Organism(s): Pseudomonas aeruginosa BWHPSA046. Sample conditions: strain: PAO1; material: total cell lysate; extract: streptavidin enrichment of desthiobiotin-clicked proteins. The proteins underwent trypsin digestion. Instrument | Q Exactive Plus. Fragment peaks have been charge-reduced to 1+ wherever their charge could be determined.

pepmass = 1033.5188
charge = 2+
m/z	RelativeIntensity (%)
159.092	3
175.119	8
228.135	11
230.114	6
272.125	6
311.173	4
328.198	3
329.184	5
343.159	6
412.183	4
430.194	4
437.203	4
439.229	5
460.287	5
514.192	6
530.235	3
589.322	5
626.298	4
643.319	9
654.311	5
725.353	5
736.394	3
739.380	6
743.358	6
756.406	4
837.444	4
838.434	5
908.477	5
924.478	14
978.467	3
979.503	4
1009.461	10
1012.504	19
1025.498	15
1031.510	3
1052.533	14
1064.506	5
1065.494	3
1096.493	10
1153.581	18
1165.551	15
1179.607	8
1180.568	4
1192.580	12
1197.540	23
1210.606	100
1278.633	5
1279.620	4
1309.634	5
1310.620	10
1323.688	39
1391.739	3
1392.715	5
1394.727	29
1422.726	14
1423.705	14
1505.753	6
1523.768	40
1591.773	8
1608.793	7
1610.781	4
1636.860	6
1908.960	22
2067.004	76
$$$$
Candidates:
  GVDASIEALGTQSTFETALR, probability 99%
PTMs: none
Calculated monoisotopic mass: 2065.0328 Da
Precursor error: -4.7 ppm
Explained intensity: 48%
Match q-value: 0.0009
Observed mass: 2065.023 Da
Order taken from the database: G1-D3, T17-L19
Assigned peaks: y1 175.119, int(TQ) 230.114, b3 272.125, b4 343.159, b5-H2O 412.183, b5 430.194, y4 460.287, y5 589.322, b7-H2O 654.311, b8-H2O 725.353, y6 736.394, b8 743.358, y7 837.444, b9-H2O 838.434, y8 924.478, y9 1052.533, y10 1153.581, y11-H2O 1192.580, y11 1210.606, y12 1323.688, y13 1394.727, y14-H2O 1505.753, y14 1523.768, y15 1636.860